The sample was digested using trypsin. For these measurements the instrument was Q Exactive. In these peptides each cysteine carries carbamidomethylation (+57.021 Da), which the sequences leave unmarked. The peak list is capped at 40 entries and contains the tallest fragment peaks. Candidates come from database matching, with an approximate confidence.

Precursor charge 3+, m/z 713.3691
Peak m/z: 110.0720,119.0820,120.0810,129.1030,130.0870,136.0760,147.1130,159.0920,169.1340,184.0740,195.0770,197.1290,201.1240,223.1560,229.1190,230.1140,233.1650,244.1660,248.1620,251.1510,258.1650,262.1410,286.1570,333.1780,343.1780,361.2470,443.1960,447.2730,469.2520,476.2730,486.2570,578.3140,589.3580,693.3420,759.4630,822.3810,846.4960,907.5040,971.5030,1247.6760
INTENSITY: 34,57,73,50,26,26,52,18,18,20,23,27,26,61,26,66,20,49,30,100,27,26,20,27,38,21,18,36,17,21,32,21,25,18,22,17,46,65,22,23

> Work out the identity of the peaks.
110.0720: imm. H
129.1030: y(1)-H2O
130.0870: y(1)-NH3
147.1130: y(1)
223.1560: a(2)
248.1620: y(2)
251.1510: b(2)
361.2470: y(3)
443.1960: int(PVMD)
447.2730: b(4)
476.2730: y(4)
578.3140: b(5)
589.3580: y(5)
693.3420: b(6)
759.4630: y(7)
822.3810: b(7)
846.4960: y(8)

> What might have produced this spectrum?
- HLPVMDENQDISGILDITK	near certain, 99%